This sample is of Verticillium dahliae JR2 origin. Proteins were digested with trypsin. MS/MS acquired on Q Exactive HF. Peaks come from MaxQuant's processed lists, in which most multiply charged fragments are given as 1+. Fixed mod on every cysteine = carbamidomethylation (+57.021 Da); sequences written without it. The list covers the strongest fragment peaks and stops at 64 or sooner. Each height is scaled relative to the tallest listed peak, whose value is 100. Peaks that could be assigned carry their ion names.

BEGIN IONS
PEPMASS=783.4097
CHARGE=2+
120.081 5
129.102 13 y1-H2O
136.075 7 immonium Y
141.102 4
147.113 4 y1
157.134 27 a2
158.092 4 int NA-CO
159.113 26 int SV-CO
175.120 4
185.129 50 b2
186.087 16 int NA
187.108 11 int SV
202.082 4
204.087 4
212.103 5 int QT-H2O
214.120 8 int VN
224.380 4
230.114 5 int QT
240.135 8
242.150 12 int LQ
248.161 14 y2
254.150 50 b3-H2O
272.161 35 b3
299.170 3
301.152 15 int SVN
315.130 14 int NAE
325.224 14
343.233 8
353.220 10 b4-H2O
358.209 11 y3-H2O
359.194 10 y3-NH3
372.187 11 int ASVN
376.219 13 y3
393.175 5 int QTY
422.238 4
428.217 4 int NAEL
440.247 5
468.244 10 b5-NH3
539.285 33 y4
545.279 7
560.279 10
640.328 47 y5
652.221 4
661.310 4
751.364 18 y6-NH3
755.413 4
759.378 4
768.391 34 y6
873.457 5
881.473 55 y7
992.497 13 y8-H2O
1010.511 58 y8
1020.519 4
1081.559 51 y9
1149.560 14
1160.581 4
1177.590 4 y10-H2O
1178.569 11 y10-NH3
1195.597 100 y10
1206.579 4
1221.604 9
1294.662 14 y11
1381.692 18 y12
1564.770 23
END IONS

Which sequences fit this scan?
LASVNAELQTYQTK [very strong, 99%]

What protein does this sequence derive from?
Charged multivesicular body protein (BJF96_g3130, A0A2J8EJ38), residues 34 to 47.

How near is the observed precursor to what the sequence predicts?
Theoretical m/z 783.4121; mass error -3.1 ppm.

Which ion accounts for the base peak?
That peak, m/z 1195.597, is y10: the last 10 residues (NAELQTYQTK), charge 1+.

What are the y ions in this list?
y1, y2, y3, y4, y5, y6, y7, y8, y9, y10, y11 and y12.